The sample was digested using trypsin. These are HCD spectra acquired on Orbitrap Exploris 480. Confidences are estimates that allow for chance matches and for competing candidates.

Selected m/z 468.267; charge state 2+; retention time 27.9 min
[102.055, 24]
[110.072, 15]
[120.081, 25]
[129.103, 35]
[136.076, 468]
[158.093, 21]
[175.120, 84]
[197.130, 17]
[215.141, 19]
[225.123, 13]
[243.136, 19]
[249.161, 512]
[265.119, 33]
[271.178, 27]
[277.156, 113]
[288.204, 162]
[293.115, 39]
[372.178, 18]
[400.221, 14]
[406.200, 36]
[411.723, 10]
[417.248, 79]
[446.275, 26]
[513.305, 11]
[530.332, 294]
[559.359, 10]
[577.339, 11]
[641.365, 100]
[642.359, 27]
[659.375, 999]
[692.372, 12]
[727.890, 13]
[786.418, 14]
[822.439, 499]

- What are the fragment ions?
  175.120 (y1 +R) | 288.204 (y2 +L) | 417.248 (y3 +E) | 530.332 (y4 +L) | 659.375 (y5 +E) | 822.439 (y6 +Y) | 411.723 (y6^2) | 277.156 (b2 +LY) | 406.200 (b3 +E) | 158.093 (y1-NH3) | 271.178 (y2-NH3) | 400.221 (y3-NH3) | 513.305 (y4-NH3) | 641.365 (y5-H2O) | 249.161 (a2) | 215.141 (int EL-CO) | 225.123 (int EL-H2O) | 243.136 (int EL) | 265.119 (int YE-CO) | 293.115 (int YE) | 372.178 (int ELE) | 102.055 (imm. E) | 136.076 (imm. Y)

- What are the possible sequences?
  LYELELR [0.99]

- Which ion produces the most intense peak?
  The ion at m/z 659.375 is y5, corresponding to the last 5 residues (ELELR), charge 1+.